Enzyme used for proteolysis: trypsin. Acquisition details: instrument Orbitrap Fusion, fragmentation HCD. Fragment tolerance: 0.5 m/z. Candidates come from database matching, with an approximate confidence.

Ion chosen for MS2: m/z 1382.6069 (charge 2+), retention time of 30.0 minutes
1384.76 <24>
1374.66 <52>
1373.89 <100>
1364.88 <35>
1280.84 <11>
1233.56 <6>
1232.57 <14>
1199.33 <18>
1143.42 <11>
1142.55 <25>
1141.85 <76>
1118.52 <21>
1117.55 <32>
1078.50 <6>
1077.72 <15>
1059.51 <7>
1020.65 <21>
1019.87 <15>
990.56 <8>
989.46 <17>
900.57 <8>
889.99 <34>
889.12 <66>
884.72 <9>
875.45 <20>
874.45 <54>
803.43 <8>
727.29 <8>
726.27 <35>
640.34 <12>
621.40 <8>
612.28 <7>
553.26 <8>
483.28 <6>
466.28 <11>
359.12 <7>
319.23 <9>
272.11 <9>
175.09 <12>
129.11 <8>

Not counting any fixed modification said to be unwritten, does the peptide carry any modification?
No modification to report.

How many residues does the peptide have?
It contains 25 residues.

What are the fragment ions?
y1 175.09
y3 319.23
y4 466.28
b4 483.28
y5 553.26
y6 640.34
b6 726.27
b6 13C 727.29
y7 803.43
y8 874.45
y8 13C 875.45
b8 900.57
y9 989.46
y9 13C 990.56
y19++ 1019.87
y20++ 1077.72
y10 1117.55
y10 13C 1118.52
y21++ 1141.85
y22++ 1199.33
y11 1232.57
y11 13C 1233.56
y23++ 1280.84
precursor-H2O++ 1373.89

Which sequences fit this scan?
1) GFYDKDSSGWSSSKDKDAYSSFGSR, 0.99

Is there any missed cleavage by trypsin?
Number missed: 3, directly after K5, K14 and K16.

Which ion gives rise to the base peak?
The peak at m/z 1373.89 belongs to precursor-H2O++, i.e. the whole peptide after loss of water.

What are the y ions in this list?
y1, y3, y4, y5, y6, y7, y8, y9, y10, y11, y19, y20, y21, y22 and y23.

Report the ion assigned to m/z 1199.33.
m/z 1199.33 is y22++: the last 22 residues (DKDSSGWSSSKDKDAYSSFGSR), charge 2+.